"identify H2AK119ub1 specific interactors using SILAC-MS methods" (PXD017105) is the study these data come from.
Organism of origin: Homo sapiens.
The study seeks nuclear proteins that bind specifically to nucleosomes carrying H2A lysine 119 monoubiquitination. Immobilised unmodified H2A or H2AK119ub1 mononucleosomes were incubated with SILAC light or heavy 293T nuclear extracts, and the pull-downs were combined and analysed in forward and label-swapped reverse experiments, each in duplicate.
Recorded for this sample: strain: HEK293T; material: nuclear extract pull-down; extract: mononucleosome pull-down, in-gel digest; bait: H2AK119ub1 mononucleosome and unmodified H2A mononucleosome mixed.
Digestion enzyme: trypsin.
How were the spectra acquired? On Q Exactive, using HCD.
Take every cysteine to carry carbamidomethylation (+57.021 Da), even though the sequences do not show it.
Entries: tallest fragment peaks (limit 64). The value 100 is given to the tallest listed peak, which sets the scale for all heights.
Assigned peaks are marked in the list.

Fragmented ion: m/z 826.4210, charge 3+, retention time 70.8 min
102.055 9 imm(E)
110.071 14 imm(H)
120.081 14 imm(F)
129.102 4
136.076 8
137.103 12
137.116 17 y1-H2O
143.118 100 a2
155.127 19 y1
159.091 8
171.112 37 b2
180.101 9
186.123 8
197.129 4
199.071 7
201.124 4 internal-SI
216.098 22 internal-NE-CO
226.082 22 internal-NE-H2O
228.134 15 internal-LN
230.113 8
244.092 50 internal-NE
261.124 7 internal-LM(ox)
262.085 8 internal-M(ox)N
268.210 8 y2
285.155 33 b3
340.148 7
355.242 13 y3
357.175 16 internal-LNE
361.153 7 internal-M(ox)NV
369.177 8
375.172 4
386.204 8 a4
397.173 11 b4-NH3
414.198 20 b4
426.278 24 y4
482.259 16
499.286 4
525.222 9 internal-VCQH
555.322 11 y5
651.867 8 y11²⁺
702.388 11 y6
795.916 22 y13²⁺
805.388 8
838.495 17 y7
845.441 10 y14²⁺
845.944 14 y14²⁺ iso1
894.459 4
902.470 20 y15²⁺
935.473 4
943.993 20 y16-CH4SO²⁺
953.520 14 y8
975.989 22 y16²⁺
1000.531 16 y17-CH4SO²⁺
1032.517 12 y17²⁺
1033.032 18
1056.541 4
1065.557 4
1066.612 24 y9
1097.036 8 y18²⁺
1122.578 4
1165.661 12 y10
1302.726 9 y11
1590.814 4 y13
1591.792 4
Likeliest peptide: GLNELM(ox)NVCQHVLDK(+8)FEASIK(+8)
Assignment confidence: confident
Alternative assignments: none in contention
Chemical formula: C94[13C]12H173N25[15N]4O34S2
Calculated mass: 2476.2425 Da
Matched intensity: 82%
Cleavages seen: 18 of 20
Protein's organism: Homo sapiens
Observed mass: 2476.241 Da
Residues whose order the peaks leave open: G1-L2, C9-Q10